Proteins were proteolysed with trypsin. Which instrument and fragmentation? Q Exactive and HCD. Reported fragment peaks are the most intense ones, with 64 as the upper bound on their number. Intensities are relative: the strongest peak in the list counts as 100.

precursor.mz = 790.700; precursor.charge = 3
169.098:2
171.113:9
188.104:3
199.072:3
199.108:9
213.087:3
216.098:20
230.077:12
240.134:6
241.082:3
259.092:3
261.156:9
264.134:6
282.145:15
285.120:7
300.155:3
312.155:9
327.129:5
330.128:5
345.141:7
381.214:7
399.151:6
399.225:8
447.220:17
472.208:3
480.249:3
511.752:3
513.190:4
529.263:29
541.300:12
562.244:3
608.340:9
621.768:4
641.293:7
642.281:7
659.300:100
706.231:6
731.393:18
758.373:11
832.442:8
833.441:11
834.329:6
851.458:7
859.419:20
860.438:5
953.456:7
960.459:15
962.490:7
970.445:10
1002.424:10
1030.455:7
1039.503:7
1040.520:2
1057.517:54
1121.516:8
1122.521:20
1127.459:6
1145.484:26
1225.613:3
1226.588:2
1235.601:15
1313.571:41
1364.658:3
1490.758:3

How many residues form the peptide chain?
Peptide length = 23 residues.

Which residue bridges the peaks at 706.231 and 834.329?
Taking the difference yields 128.098, in agreement with lysine (K), residue mass 128.095.

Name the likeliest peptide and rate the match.
GGDMSEEKPVDPAPTTVPDGENK
Est. probability: 99%
Competing matches: -

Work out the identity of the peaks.
169.098 is internal-PA | 171.113 is internal-PT-CO | 199.108 is internal-PT | 213.087 is internal-DP | 230.077 is b3 | 241.082 is internal-EE-H2O | 259.092 is internal-EE | 261.156 is y2 | 282.145 is internal-PTT-H2O | 300.155 is internal-PTT | 312.155 is internal-PVD | 399.151 is internal-PDGE | 399.225 is internal-PTTV | 447.220 is y4 | 480.249 is internal-PVDPA | 529.263 is y10^2+ | 562.244 is y5 | 621.768 is b12^2+ | 641.293 is y6-H2O | 642.281 is y6-NH3 | 659.300 is y6 | 706.231 is b7 | 758.373 is y7 | 834.329 is b8 | 859.419 is y8 | 953.456 is y18-NH3^2+ | 960.459 is y9 | 1030.455 is b10 | 1039.503 is y10-H2O | 1057.517 is y10 | 1127.459 is b11-H2O | 1145.484 is b11 | 1225.613 is y12 | 1313.571 is b13
Likely also present: NTELC[Carbamidomethyl]ETPATSDIK/2 at m/z 789.87, with 216.098 is b2 | 345.141 is b3 | 731.393 is y7 | 832.442 is y8 | 1121.516 is y10